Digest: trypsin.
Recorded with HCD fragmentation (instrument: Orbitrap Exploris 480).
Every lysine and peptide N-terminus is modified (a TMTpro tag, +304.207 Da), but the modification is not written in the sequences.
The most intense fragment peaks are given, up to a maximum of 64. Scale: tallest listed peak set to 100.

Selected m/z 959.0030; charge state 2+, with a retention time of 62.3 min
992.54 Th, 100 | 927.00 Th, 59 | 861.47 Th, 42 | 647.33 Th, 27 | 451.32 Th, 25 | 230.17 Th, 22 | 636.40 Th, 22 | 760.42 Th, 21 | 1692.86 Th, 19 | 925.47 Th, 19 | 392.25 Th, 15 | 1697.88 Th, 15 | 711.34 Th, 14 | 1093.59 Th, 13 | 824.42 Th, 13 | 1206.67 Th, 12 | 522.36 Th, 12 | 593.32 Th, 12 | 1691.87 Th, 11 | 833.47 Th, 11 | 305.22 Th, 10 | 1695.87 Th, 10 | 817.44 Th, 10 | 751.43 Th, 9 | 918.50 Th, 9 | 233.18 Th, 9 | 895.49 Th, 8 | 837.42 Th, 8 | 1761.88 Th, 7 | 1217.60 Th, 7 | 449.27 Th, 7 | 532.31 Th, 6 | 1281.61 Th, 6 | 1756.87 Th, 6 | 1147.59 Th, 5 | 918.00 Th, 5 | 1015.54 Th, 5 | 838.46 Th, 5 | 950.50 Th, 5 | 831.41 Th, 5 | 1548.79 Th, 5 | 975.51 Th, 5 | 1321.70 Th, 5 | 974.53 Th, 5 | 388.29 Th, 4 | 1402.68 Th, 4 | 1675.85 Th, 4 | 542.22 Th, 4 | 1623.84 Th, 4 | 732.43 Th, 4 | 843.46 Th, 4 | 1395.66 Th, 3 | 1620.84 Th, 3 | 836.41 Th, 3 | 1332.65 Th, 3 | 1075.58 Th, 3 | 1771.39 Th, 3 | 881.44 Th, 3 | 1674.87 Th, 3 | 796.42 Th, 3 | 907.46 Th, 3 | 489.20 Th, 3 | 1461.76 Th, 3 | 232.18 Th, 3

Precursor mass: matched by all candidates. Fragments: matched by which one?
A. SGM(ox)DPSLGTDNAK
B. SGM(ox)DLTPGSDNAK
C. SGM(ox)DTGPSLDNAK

Answer B: SGM(ox)DLTPGSDNAK.

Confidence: 99%
Identified fragments: intact tag = 305.22; b1 = 392.25; b2 = 449.27; y1 = 451.32; y2 = 522.36; b3-CH4SO = 532.31; int PGSDNA = 542.22; y3 = 636.40; b4-CH4SO = 647.33; b4 = 711.34; y4 = 751.43; b5-CH4SO = 760.42; a5 = 796.42; b5 = 824.42; y5 = 838.46; b6-CH4SO = 861.47; y6 = 895.49; b6-H2O = 907.46; b6 = 925.47; parent-CH4SO++ = 927.00; parent-NH3++ = 950.50; y7-H2O = 974.53; y7-NH3 = 975.51; y7 = 992.54; b8-CH4SO = 1015.54; y8-H2O = 1075.58; y8 = 1093.59; y9 = 1206.67; b10-CH4SO = 1217.60; b10 = 1281.61; y10 = 1321.70; b11 = 1395.66; b12-CH4SO = 1402.68; y12-CH4SO = 1461.76